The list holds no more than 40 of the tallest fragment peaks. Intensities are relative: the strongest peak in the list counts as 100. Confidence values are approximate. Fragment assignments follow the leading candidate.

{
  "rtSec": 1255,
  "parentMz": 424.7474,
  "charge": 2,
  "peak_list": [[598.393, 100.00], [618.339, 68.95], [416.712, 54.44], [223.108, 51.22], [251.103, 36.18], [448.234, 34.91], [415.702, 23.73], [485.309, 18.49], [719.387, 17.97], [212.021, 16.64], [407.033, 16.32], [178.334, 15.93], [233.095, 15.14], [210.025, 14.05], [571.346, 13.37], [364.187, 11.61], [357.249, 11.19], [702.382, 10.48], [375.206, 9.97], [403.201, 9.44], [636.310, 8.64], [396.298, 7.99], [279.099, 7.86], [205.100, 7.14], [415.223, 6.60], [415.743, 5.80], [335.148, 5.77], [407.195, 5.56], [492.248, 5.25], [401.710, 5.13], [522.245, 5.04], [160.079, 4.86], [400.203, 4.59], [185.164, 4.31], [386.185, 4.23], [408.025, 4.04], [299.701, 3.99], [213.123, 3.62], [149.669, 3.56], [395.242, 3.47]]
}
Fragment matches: 357.249 y(3) +PLK, 485.309 y(4) +Q, 598.393 y(5) +I, 299.701 y(5) 2+, 251.103 b(2) +SY, 364.187 b(3) +I, 492.248 b(4) +Q, 702.382 b(6) +PL, 233.095 b(2)-H2O, 223.108 a(2), 415.743 precursor-H2O 2+
Ranked matches:
  SYIQPLK: likely
Precursor neutral mass: 847.480 Da

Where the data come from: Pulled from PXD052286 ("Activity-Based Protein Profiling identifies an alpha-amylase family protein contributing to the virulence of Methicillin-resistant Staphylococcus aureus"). The origin of the sample is Staphylococcus aureus. Activity-based protein profiling was used to find active retaining glycosidases in methicillin-resistant Staphylococcus aureus as possible drug targets. Live USA300 JE2 cells were labelled with a cocktail of three biotinylated glycosidase probes or with DMSO vehicle, in three biological replicates, and the probe-bound proteins were enriched on streptavidin and identified by LC-MS/MS. Candidate enzymes were then tested by CRISPRi silencing for growth, biofilm formation and virulence. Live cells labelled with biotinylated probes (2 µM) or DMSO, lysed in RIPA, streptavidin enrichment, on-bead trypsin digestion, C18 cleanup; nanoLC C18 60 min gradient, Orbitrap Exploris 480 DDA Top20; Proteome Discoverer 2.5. The sample: strain: USA300 JE2; material: cells; medium: tryptic soy agar with 100 mM MgCl2; time: 24 h growth; extract: streptavidin enrichment of probe-labelled proteins. The proteins underwent trypsin digestion. Fragmentation was carried out by CID.